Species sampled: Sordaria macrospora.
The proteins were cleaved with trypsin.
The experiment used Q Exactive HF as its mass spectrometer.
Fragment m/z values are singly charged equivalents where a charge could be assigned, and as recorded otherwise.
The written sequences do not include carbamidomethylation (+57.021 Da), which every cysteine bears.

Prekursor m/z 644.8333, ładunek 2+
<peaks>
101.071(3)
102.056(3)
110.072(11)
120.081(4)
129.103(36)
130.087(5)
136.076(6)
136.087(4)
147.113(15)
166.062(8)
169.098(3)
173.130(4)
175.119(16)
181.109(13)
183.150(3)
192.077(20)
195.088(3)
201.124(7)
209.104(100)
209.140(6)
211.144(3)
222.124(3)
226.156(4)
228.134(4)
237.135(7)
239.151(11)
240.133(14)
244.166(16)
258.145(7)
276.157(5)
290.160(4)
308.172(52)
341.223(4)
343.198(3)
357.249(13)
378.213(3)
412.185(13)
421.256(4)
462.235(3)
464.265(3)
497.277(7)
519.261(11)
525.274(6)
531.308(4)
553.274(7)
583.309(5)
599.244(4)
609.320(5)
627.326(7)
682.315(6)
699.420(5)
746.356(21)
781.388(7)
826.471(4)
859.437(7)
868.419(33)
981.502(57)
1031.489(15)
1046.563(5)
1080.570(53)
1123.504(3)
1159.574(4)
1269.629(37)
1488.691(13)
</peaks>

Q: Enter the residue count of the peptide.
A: Length: 11 residues.

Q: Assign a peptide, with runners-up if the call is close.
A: AHVLSVEQYSR (confidence 0.99)

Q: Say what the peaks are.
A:
mz,ion
101.071,imm Q
102.056,imm E
110.072,imm H
136.076,imm Y
173.130,internal LS-CO
175.119,y1+
181.109,a2+
201.124,internal LS
209.104,b2+
209.140,internal HV-CO
237.135,internal HV
290.160,b3-H2O+
308.172,b3+
421.256,b4+
553.274,y4+
609.320,y10++
682.315,y5+
781.388,y6+
868.419,y7+
981.502,y8+
1080.570,y9+